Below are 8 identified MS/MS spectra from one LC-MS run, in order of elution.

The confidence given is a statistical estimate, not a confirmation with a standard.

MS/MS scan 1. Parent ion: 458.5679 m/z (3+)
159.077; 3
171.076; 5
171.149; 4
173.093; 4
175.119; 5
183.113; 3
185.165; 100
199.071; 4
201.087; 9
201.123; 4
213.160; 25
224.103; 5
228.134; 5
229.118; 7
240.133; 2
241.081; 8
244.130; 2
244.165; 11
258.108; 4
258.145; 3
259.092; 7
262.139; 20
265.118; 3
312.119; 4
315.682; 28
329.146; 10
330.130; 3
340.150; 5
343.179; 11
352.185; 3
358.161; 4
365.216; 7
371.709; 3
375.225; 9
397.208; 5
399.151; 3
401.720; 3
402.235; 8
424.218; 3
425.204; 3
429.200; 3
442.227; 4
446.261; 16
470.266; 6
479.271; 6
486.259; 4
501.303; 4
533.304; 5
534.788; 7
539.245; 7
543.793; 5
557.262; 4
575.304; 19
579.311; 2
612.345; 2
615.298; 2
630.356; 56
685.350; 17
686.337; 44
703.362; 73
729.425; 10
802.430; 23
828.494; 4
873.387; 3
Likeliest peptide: ESAEEVVPTKER
Certainty: confident, 99%
Elemental formula: C57H96N16O23
Monoisotopic mass: 1372.6834 Da
Species: Aquifex aeolicus
Assignments: 175.119 = y1+, 199.071 = b2-H2O+, 312.119 = internal AEE-H2O, 315.682 = y5++, 330.130 = internal AEE, 340.150 = internal EEV-H2O, 358.161 = internal EEV, 365.216 = y6++, 399.151 = b4-H2O+, 429.200 = internal AEEV, 470.266 = y8-H2O++, 479.271 = y8++, 533.304 = y4+, 534.788 = y9-H2O++, 543.793 = y9++, 579.311 = y10++, 612.345 = y5-H2O+, 630.356 = y5+, 729.425 = y6+, 828.494 = y7+

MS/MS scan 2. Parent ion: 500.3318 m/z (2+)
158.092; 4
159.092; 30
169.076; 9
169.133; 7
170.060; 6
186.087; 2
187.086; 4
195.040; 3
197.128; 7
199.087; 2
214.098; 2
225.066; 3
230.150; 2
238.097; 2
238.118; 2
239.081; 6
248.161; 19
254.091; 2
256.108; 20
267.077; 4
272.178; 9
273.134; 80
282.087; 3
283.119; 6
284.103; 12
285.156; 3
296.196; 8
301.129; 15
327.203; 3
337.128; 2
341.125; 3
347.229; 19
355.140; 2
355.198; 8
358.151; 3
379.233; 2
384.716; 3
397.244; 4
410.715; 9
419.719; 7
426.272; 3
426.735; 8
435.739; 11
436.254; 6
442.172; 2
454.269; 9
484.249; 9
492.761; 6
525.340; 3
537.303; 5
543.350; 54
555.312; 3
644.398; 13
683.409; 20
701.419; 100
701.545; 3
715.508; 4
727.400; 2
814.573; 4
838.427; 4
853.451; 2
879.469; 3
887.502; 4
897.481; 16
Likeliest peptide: NAVITLLKK
Certainty: probable, 90%
Elemental formula: C46H86N12O12
Monoisotopic mass: 998.6488 Da
Species: Aquifex aeolicus
Assignments: 158.092 = a2+, 186.087 = b2+, 285.156 = b3+, 715.508 = y6+, 814.573 = y7+
Looks chimeric with: NWGTPVVTK (2+), giving 248.161 = y2+, 301.129 = b2+, 347.229 = y3+, 358.151 = b3+, 543.350 = y5+, 644.398 = y6+, 701.419 = y7+, 887.502 = y8+

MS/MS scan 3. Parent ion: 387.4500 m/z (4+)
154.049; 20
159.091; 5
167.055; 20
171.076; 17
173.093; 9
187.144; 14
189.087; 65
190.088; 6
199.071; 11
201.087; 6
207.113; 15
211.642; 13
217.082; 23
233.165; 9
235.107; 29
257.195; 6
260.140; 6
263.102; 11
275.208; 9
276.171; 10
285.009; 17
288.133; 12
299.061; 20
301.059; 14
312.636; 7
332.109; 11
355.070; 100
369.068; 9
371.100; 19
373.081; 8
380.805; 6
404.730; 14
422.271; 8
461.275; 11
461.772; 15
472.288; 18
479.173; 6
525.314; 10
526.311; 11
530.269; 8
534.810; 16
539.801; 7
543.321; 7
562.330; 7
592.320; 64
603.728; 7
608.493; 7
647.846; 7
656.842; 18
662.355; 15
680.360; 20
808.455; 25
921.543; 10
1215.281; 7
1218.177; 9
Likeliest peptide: FSEDFLKEEFKK
Certainty: confident, 99%
Elemental formula: C73H107N15O22
Monoisotopic mass: 1545.7715 Da
Species: Aquifex aeolicus
Assignments: 207.113 = a2+, 211.642 = y3++, 235.107 = b2+, 257.195 = y2-H2O+, 275.208 = y2+, 332.109 = internal SED, 404.730 = y6++, 422.271 = y3+, 461.275 = y7++, 479.173 = b4+, 534.810 = y8++, 592.320 = y9++, 647.846 = y10-H2O++, 656.842 = y10++, 662.355 = y5-H2O+, 680.360 = y5+, 808.455 = y6+, 921.543 = y7+

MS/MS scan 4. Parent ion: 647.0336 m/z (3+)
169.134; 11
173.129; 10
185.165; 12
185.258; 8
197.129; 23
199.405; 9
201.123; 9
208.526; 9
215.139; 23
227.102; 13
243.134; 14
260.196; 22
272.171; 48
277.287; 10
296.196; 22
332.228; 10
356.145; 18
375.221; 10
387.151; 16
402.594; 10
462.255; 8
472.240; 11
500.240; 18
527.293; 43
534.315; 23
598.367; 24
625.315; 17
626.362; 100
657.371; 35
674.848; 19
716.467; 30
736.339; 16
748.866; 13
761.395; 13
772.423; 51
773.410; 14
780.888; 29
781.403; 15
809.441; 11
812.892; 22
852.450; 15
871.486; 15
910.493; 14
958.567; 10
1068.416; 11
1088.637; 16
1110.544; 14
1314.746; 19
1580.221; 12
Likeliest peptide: RAEVAVPEEELSLAIGKK
Certainty: probable, 90%
Elemental formula: C85H147N23O28
Monoisotopic mass: 1938.0786 Da
Species: Aquifex aeolicus
Assignments: 332.228 = y3+, 356.145 = internal PEE, 527.293 = b5+, 598.367 = a6+, 626.362 = b6+, 657.371 = y12++, 716.467 = y7+, 852.450 = b8+, 1110.544 = b10+

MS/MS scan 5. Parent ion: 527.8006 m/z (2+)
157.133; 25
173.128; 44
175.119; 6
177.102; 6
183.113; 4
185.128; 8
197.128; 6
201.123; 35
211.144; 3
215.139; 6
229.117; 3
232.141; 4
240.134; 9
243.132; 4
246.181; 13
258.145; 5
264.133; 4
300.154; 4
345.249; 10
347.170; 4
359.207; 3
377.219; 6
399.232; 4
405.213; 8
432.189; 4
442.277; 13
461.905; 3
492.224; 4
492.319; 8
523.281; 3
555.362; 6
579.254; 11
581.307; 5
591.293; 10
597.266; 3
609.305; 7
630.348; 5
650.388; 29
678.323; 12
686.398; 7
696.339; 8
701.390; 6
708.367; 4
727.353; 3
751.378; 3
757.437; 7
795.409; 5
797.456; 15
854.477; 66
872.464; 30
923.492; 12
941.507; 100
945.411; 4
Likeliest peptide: ISGFGTFVVK
Certainty: confident, 99%
Elemental formula: C51H79N11O13
Monoisotopic mass: 1053.5859 Da
Species: Aquifex aeolicus
Assignments: 173.128 = a2+, 183.113 = b2-H2O+, 201.123 = b2+, 240.134 = b3-H2O+, 246.181 = y2+, 258.145 = b3+, 345.249 = y3+, 377.219 = a4+, 399.232 = y7++, 405.213 = b4+, 492.319 = y4+, 650.388 = y6+, 797.456 = y7+, 854.477 = y8+, 923.492 = y9-H2O+, 941.507 = y9+

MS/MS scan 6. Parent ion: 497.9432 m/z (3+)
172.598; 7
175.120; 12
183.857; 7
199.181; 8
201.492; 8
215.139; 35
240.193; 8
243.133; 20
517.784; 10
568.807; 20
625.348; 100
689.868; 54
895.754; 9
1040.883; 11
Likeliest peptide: LEISRELAEYIR
Certainty: probable, 90%
Elemental formula: C66H110N18O21
Monoisotopic mass: 1490.8093 Da
Species: Aquifex aeolicus
Assignments: 175.120 = y1+, 215.139 = a2+, 243.133 = b2+, 568.807 = y9++, 625.348 = y10++, 689.868 = y11++

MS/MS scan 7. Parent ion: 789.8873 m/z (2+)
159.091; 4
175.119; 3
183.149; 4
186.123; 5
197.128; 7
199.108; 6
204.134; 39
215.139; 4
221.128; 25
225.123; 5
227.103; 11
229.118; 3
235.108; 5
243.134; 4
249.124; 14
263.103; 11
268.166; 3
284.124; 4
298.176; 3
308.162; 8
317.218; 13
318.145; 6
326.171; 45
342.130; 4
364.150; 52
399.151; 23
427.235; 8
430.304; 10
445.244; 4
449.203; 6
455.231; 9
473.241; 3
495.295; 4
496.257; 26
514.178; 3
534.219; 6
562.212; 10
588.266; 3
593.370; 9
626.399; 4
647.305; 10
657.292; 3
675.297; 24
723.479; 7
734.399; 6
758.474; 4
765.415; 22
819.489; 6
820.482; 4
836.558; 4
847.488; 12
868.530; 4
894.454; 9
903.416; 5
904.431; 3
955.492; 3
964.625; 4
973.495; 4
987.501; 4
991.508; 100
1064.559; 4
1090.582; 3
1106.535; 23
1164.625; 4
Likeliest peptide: [Gln->pyro-Glu]-QITFDPEGDYLIGK
Certainty: confident, 99%
Elemental formula: C73H107N15O24
Monoisotopic mass: 1577.7613 Da
Species: Aquifex aeolicus
Assignments: 186.123 = y2-H2O+, 197.128 = a2+, 199.108 = internal PE-CO, 204.134 = y2+, 215.139 = internal IT, 221.128 = internal TF-CO, 225.123 = b2+, 227.103 = internal PE, 235.108 = internal FD-CO, 249.124 = internal TF, 263.103 = internal FD, 284.124 = internal PEG, 298.176 = a3+, 308.162 = b3-H2O+, 317.218 = y3+, 326.171 = b3+, 342.130 = internal DPE, 364.150 = internal TFD, 399.151 = internal DPEG, 430.304 = y4+, 445.244 = a4+, 449.203 = internal GDYL, 455.231 = b4-H2O+, 473.241 = b4+, 496.257 = y9++, 562.212 = internal PEGDY, 588.266 = b5+, 593.370 = y5+, 675.297 = internal PEGDYL, 765.415 = y7+, 894.454 = y8+, 973.495 = y9-H2O+, 991.508 = y9+, 1106.535 = y10+

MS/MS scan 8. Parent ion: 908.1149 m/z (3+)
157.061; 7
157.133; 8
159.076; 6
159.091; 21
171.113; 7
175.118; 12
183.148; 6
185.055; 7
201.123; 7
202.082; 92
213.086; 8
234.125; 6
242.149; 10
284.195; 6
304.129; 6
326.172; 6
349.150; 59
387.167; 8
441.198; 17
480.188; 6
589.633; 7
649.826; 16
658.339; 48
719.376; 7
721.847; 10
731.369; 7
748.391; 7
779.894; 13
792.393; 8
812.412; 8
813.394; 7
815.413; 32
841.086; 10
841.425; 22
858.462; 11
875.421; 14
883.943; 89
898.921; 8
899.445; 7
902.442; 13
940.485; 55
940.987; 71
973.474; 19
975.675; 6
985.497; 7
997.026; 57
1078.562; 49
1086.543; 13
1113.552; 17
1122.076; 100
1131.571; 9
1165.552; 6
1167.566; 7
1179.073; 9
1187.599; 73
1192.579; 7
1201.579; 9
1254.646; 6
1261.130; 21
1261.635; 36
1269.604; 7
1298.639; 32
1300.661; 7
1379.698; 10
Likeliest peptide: SNFMSYLIHAVWQQEVWSANRR
Certainty: probable, 90%
Elemental formula: C123H180N36O33S
Monoisotopic mass: 2721.3234 Da
Species: Aquifex aeolicus
Assignments: 159.076 = internal SA, 159.091 = immonium W, 171.113 = internal AV, 175.118 = y1+, 185.055 = b2-NH3+, 202.082 = b2+, 349.150 = b3+, 480.188 = b4+, 721.847 = y11-NH3++, 779.894 = y12++, 815.413 = y13++, 841.086 = y20+++, 841.425 = y20+++ isotope, 875.421 = y14-NH3++, 883.943 = y14++, 902.442 = precursor-NH3+++, 940.485 = y15++, 940.987 = y15++ isotope, 997.026 = y16++, 1078.562 = y17++, 1113.552 = y18-NH3++, 1122.076 = y18++, 1179.073 = y19-NH3++, 1187.599 = y19++, 1261.130 = y20++, 1261.635 = y20++ isotope

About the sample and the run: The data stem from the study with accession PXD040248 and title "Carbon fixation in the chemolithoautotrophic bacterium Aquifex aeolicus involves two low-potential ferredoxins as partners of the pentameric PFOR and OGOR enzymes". Sample origin: Aquifex aeolicus. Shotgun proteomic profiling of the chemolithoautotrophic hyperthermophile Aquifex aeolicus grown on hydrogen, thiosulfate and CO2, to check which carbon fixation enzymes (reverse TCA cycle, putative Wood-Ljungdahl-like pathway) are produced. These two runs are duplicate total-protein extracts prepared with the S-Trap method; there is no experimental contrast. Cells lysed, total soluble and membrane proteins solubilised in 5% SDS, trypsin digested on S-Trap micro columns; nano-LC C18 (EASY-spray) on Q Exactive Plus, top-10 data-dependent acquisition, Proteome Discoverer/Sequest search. Sample details: strain: VF5; material: cells; medium: SME mineral medium with H2/CO2 and thiosulfate; time: late exponential phase; extract: soluble fraction. Proteins were subjected to digestion with trypsin. The method of fragmentation was HCD.